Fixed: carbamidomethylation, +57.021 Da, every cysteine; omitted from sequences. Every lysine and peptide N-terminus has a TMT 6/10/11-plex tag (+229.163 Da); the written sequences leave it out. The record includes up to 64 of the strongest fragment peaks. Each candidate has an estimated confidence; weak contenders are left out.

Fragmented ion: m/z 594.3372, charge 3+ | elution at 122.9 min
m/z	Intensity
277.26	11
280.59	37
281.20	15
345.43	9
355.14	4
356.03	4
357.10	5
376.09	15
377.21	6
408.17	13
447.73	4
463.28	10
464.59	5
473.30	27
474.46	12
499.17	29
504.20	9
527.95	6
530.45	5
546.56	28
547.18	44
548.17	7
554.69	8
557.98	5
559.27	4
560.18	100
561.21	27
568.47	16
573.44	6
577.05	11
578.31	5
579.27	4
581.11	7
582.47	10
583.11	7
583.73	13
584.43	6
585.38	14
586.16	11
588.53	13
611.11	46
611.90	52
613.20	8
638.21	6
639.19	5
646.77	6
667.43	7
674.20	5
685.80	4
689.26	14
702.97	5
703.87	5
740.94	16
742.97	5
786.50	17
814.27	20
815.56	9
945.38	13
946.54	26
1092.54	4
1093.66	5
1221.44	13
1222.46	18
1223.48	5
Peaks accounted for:
y1 +K	376.09
y2 +S	463.28
y3 +P	560.18
y3^2	280.59
y4 +E	689.26
y11^2	740.94
b6	814.27
b6^2	408.17
b7 +M	945.38
b7^2	473.30
b8 +F	1092.54
b8^2	547.18
b9 +E	1221.44
b9^2	611.11
y9-18^2	646.77
prec-18^3	588.53
y3 13C	561.21
Proposed sequence: ALGITEMFEPSK
Reliability: confident
Not ruled out: -
Mods: only the fixed ones; Chemical formula: C75[13C]8H135N15[15N]2O23S; Monoisotopic mass: 1779.9847 Da; Share of listed intensity explained: 47%; Cleavages seen: 7 of 11; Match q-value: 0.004; Residues the ladder does not order: L2-E6

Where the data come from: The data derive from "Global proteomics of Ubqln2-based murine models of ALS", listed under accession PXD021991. The study's record names Homo sapiens and Mus musculus. Sample details: material: hippocampus; tmt channels: Ubqln2 knockout and wild type littermates mixed; method: TMT10-plex SPS-MS3, Orbitrap Fusion; fraction: 1. The proteins underwent trypsin digestion. Note that fragmentation was by CID. Fragment m/z values are accurate only to about 0.5.